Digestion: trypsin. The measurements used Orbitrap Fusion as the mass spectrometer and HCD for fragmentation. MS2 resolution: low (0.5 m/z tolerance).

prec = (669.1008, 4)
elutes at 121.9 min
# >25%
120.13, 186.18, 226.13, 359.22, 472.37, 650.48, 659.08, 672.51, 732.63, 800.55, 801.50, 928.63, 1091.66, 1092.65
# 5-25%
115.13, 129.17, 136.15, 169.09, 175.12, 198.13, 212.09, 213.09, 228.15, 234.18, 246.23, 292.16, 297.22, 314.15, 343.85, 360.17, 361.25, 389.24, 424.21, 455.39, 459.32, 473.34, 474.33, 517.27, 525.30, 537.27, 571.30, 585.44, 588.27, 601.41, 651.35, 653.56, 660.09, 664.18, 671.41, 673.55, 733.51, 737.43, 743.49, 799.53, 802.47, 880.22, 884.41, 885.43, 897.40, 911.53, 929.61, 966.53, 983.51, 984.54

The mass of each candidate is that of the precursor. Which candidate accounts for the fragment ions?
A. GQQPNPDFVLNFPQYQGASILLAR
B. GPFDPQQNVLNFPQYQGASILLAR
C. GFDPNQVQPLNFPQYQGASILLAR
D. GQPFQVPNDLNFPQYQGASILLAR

A, sequence GQQPNPDFVLNFPQYQGASILLAR.

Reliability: 0.99
Annotated peaks: 120.13 [imm(F)] | 136.15 [imm(Y)] | 169.09 [b2-NH3] | 175.12 [y1] | 186.18 [b2] | 228.15 [y2-H2O] | 246.23 [y2] | 314.15 [b3] | 359.22 [y3] | 455.39 [y4-NH3] | 472.37 [y4] | 473.34 [y4 isotope] | 525.30 [b5] | 585.44 [y5] | 659.08 [y12++] | 672.51 [y6] | 673.55 [y6 isotope] | 732.63 [y13++] | 737.43 [b7] | 743.49 [y7] | 800.55 [y8] | 801.50 [y8 isotope] | 884.41 [b8] | 885.43 [b8 isotope] | 911.53 [y9-NH3] | 928.63 [y9] | 929.61 [y9 isotope] | 983.51 [b9] | 984.54 [b9 isotope] | 1091.66 [y10] | 1092.65 [y10 isotope]